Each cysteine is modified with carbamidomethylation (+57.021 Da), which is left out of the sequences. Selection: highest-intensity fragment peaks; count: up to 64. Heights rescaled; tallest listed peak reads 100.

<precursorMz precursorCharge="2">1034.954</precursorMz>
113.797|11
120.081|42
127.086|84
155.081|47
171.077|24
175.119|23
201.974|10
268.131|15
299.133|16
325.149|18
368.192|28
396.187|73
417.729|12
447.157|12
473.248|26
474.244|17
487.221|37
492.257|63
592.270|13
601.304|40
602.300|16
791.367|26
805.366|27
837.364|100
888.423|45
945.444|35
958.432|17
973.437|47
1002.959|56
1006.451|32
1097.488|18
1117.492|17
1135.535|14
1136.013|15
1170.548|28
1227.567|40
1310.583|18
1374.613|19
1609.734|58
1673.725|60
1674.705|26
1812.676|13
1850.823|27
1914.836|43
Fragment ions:
120.081 imm. F
127.086 a2
155.081 b2
171.077 internal-P(ox)G
175.119 y1
268.131 b3
299.133 internal-GAP(ox)G
325.149 b4
368.192 a5
396.187 b5
447.157 internal-P(ox)GEM(ox)
474.244 y4-H2O
492.257 y4
791.367 y7
805.366 y16-CH4SO^2
837.364 y16^2
888.423 y8
945.444 y9
1002.959 precursor-CH4SO^2
1006.451 y20^2
1117.492 b13-CH4SO
1170.548 y11
1227.567 y12
1374.613 y13
1609.734 y16-CH4SO
1673.725 y16
1850.823 y19-CH4SO
1914.836 y19
Best hit: GPP(ox)GAP(ox)GEM(ox)GPQGPP(ox)GEP(ox)GFR
How sure: moderate, 70%
Observed mass: 2067.893 Da

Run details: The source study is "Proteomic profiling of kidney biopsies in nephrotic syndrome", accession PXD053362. Organism: Homo sapiens. Sample details: material: laser-microdissected kidney biopsy tissue (FFPE); clinical group: idiopathic nephrotic syndrome. Digestion: trypsin. Fragmentation was carried out by HCD, with Orbitrap Exploris 480 as the instrument.